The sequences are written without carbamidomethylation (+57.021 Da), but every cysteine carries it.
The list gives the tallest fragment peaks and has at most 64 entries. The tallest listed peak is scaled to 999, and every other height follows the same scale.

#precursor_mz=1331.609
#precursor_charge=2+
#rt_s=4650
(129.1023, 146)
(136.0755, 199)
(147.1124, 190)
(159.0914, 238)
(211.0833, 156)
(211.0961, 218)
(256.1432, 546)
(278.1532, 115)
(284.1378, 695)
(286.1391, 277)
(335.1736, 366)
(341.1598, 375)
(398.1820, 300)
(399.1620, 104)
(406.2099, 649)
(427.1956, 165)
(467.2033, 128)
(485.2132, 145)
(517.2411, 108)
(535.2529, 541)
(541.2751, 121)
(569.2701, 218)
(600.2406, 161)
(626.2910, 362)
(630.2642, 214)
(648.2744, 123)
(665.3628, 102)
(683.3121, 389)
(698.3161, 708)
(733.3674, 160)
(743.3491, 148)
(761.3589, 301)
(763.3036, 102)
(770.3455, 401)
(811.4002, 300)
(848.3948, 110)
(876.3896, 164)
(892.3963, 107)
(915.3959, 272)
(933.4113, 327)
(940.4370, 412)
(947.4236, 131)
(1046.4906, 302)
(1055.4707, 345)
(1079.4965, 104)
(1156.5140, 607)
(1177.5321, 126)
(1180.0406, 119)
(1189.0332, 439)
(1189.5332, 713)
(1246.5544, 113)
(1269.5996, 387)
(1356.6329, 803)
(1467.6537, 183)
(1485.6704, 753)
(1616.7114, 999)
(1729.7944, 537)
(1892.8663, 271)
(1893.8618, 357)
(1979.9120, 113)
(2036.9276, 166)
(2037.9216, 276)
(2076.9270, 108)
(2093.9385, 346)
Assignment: VADPWGGSFLM[Oxidation]ESLTDELYEAGMK
Match probability: 80%
Alternative assignments: VADPW[Oxidation]GGSFLMESLTDELYEAGMK (15%)
Fragment matches, taking the likeliest candidate:
147.1124	y1
278.1532	y2
335.1736	y3
406.2099	y4
535.2529	y5
698.3161	y6
811.4002	y7
940.4370	y8
1055.4707	y9
1156.5140	y10
1269.5996	y11
1356.6329	y12
1485.6704	y13
743.3491	y13²⁺
1892.8663	y16
1979.9120	y17
2036.9276	y18
2093.9385	y19
1189.0332	y21²⁺
1246.5544	y22²⁺
286.1391	b3
569.2701	b5
626.2910	b6
683.3121	b7
770.3455	b8
1177.5321	b11
129.1023	y1-H2O
517.2411	y5-H2O
1467.6537	y13-H2O
2076.9270	y19-NH3
1180.0406	y21-H2O²⁺
541.2751	a5
256.1432	internal PW-CO
284.1378	internal PW
341.1598	internal PWG
398.1820	internal PWGG
399.1620	internal DPW
485.2132	internal PWGGS
136.0755	immonium Y
159.0914	immonium W
1189.5332	y21²⁺ M+1
1893.8618	y16 M+1
2037.9216	y18 M+1

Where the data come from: Organism(s): Actinia fragacea. Sample conditions: material: nematocysts; extract: SDT buffer protein extract, trypsin digest. Protease: trypsin. Acquisition instrument: Q Exactive HF.